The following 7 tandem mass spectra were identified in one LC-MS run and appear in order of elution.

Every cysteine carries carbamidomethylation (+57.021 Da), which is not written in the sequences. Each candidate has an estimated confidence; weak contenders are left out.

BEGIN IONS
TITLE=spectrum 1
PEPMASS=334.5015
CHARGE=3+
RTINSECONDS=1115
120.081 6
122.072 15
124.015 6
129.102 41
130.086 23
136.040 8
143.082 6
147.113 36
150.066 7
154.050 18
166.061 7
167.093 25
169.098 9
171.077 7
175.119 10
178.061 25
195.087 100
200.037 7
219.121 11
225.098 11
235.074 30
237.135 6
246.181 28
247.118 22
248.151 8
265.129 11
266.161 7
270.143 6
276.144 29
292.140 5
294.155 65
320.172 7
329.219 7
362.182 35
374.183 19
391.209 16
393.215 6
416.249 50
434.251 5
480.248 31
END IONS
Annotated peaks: 129.102 -> y1-H2O, 130.086 -> y1-NH3, 147.113 -> y1, 167.093 -> a2, 195.087 -> b2, 235.074 -> int SM[+15.9949], 237.135 -> int HV, 246.181 -> y2, 266.161 -> a3, 276.144 -> b3-H2O, 294.155 -> b3, 329.219 -> y3-CH4SO, 391.209 -> b4, 393.215 -> y3, 416.249 -> y4-CH4SO, 480.248 -> y4
Best match: GHVPMSM[+15.9949]VK (prob. 0.98)
Modified residues: oxidation on M7
Chemical formula: C42H72N12O12S2
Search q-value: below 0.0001
Species: Proteus mirabilis
Observed mass: 1000.483 Da

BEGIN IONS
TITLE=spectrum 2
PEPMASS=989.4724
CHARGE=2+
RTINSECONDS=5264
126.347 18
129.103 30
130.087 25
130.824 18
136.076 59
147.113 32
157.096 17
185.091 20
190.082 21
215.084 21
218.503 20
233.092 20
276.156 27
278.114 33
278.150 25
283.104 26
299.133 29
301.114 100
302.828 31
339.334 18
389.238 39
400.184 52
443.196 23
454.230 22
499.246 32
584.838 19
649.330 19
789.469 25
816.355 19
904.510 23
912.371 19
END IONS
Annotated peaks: 129.103 -> y1-H2O, 130.087 -> y1-NH3, 136.076 -> immonium Y, 147.113 -> y1, 276.156 -> y2, 278.114 -> b2, 299.133 -> int NPS, 389.238 -> y3, 789.469 -> y7, 904.510 -> y8
Best match: YNPSNGGPADTDLTSVIEK (prob. 0.90)
Modified residues: none
Chemical formula: C84H132N22O33
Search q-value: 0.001
Species: Proteus mirabilis
Observed mass: 1976.930 Da

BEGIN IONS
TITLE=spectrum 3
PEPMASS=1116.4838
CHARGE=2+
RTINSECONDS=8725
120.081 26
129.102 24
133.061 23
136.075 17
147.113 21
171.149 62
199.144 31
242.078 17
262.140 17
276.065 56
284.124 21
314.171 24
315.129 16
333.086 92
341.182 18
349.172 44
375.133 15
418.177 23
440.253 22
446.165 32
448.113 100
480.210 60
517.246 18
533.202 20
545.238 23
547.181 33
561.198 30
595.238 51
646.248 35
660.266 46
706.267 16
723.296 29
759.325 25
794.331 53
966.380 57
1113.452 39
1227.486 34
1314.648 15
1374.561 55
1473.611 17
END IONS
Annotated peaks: 120.081 -> immonium F, 129.102 -> y1-H2O, 147.113 -> y1, 171.149 -> a2, 199.144 -> b2, 262.140 -> y2, 276.065 -> int DC, 314.171 -> b3, 315.129 -> int DAQ, 333.086 -> int DCG, 349.172 -> y3, 375.133 -> int VDC, 448.113 -> int DCGD, 480.210 -> y4, 595.238 -> y5, 646.248 -> b6, 706.267 -> y6-NH3, 723.296 -> y6, 759.325 -> b7, 794.331 -> y7, 966.380 -> y9, 1113.452 -> y10, 1227.486 -> y11, 1374.561 -> y12, 1473.611 -> y13
Best match: VVDCGDLVFNFGDAQDMSDK (prob. 0.99)
Modified residues: only the fixed ones
Chemical formula: C94H142N24O35S2
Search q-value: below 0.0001
Species: Proteus mirabilis
Observed mass: 2230.953 Da

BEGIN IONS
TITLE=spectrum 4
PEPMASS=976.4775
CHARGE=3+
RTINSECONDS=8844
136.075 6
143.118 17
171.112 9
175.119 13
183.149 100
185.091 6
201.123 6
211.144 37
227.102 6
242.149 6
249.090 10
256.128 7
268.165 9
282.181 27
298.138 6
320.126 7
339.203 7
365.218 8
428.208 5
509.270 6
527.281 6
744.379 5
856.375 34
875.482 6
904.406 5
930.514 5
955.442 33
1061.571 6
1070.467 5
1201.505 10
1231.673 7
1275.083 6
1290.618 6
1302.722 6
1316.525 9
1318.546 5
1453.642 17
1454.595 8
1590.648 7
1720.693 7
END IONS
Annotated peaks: 136.075 -> immonium Y, 143.118 -> a2, 171.112 -> b2, 175.119 -> y1, 242.149 -> int AVA, 268.165 -> b3, 282.181 -> int PIA, 856.375 -> y6, 955.442 -> y7, 1070.467 -> y8, 1201.505 -> y9, 1316.525 -> y10, 1590.648 -> y12
Best match: GIPIATTTAVALVEHHDMDVPYCFNR (prob. 0.90)
Modified residues: only the fixed ones
Chemical formula: C129H199N35O39S2
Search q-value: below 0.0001
Species: Proteus mirabilis
Observed mass: 2926.411 Da

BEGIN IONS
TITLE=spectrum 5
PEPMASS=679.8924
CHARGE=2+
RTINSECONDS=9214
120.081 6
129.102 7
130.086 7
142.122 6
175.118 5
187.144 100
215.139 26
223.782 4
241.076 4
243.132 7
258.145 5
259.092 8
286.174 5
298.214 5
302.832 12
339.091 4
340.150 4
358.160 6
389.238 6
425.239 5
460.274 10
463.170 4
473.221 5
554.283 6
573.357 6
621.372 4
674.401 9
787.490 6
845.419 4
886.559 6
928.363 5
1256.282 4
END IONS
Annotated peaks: 129.102 -> y1-H2O, 130.086 -> y1-NH3, 187.144 -> a2, 215.139 -> b2, 243.132 -> int IE, 258.145 -> y2-H2O, 259.092 -> int EE, 286.174 -> int TLA, 340.150 -> int EEV-H2O, 358.160 -> int EEV, 389.238 -> y3, 460.274 -> y4, 473.221 -> b4, 554.283 -> b5-H2O, 573.357 -> y5, 674.401 -> y6, 787.490 -> y7, 886.559 -> y8
Best match: TIEEVLTLALEK (prob. 0.99)
Modified residues: none
Chemical formula: C61H107N13O21
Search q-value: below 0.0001
Species: Proteus mirabilis
Observed mass: 1357.770 Da

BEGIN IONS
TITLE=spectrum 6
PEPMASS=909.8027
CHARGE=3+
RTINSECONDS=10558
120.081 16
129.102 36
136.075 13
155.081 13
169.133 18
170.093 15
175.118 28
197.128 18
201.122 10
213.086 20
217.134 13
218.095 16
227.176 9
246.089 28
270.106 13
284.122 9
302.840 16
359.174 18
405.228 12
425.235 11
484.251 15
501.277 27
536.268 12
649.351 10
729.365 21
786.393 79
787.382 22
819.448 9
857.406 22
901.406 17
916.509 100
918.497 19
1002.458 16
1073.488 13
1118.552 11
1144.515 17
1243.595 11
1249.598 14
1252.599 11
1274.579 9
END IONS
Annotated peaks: 175.118 -> y1, 201.122 -> a2, 270.106 -> int GPD, 284.122 -> int PDA, 405.228 -> y3, 425.235 -> int PVID, 536.268 -> y4, 649.351 -> y5, 819.448 -> y7, 916.509 -> y8, 1118.552 -> y10, 1249.598 -> y11
Best match: DLKPVIDMGPDALIMSDPGLIMMVR (prob. 0.90)
Modified residues: none
Chemical formula: C119H203N29O35S4
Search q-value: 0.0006
Species: Proteus mirabilis
Observed mass: 2726.386 Da
Probable co-eluting peptide: NMITGAAQMDGAILVVAATDGPMPQTR, 3+, precursor 910.45. Ions: 246.089 -> b2, 359.174 -> b3, 501.277 -> y4, 729.365 -> y6, 786.393 -> y7, 1002.458 -> y9, 1274.579 -> b13

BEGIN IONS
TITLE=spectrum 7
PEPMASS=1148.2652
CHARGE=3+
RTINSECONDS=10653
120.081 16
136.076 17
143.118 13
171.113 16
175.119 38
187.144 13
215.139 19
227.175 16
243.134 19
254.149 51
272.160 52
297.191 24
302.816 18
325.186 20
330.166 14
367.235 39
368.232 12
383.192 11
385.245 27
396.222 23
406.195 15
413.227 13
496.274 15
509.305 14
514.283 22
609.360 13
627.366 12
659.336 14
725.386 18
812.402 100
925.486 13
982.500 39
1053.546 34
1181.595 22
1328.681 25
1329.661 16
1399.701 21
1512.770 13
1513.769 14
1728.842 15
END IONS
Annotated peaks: 120.081 -> immonium F, 136.076 -> immonium Y, 143.118 -> a2, 171.113 -> b2, 175.119 -> y1, 187.144 -> int LT-CO, 215.139 -> int LT, 227.175 -> int LL, 243.134 -> int LE, 254.149 -> b3-H2O, 272.160 -> b3, 325.186 -> int LPN, 330.166 -> int ISE, 367.235 -> b4-H2O, 385.245 -> b4, 396.222 -> int PGGIA, 406.195 -> int LEY, 413.227 -> y3, 509.305 -> int PGGIAL, 514.283 -> y4, 609.360 -> b6-H2O, 627.366 -> b6, 812.402 -> y7, 925.486 -> y8, 982.500 -> y9, 1053.546 -> y10, 1181.595 -> y11, 1328.681 -> y12, 1399.701 -> y13, 1512.770 -> y14, 1513.769 -> y14 13C, 1728.842 -> y16
Best match: GLTLLEYISESPGGIALTDLAFQAGLPNSTTHR (prob. 0.98)
Modified residues: none
Chemical formula: C153H244N40O50
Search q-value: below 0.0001
Species: Proteus mirabilis
Observed mass: 3441.774 Da

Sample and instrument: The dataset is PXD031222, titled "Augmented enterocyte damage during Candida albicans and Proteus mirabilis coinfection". Species listed for the study: Candida albicans and Proteus mirabilis HI4320. Peptides were produced with trypsin as the protease. MS/MS acquired on Q Exactive HF.